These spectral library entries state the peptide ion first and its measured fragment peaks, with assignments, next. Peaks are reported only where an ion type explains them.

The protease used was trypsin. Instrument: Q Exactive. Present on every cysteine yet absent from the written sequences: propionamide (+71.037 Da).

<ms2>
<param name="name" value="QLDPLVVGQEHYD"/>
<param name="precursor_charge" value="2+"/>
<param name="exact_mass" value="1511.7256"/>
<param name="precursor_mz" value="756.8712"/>
<MZ>101.072 102.056 110.072 136.076 183.150 185.165 211.144 213.159 214.155 224.139 225.123 242.150 267.109 301.128 310.213 326.171 339.167 340.148 357.177 425.241 434.168 437.204 452.190 550.291 563.206 747.871 847.360 946.429 1061.568 1156.564 1271.596</MZ>
<intensity>28 14 100 40 54 22 42 20 94 23 53 35 15 16 25 25 93 31 40 19 61 75 23 31 22 21 98 57 16 78 26</intensity>
<annotation>"a1" "imm E" "imm H" "imm Y" "internal-PL-CO" "internal-LV-CO" "internal-PL" "internal-LV" "a2" "b2-H2O" "b2-NH3" "b2" "internal-EH" "internal-HY" "internal-PLV" "internal-LDP" "b3-H2O" "b3-NH3" "b3" "internal-DPLV" "y3" "b4-NH3" "internal-GQEH" "b5-NH3" "y4" "prec-H2O(2+)" "y7" "y8" "b10-H2O" "y10" "y11"</annotation>
</ms2>
Probability correct: 0.99

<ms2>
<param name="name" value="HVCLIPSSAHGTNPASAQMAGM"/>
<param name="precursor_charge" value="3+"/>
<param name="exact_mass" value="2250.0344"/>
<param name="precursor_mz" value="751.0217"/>
<MZ>101.072 104.053 110.072 150.059 207.080 209.140 237.135 278.118 524.265 637.350 694.842 778.886 813.393 848.917 857.929 921.954</MZ>
<intensity>38 37 55 40 32 41 61 13 23 49 100 32 41 23 14 34</intensity>
<annotation>"imm Q" "imm M" "imm H" "y1" "y2" "a2" "b2" "y3" "b4" "b5" "b13(2+)" "b15(2+)" "b16-H2O(2+)" "b17-H2O(2+)" "b17(2+)" "b18(2+)"</annotation>
</ms2>
Probability correct: 0.99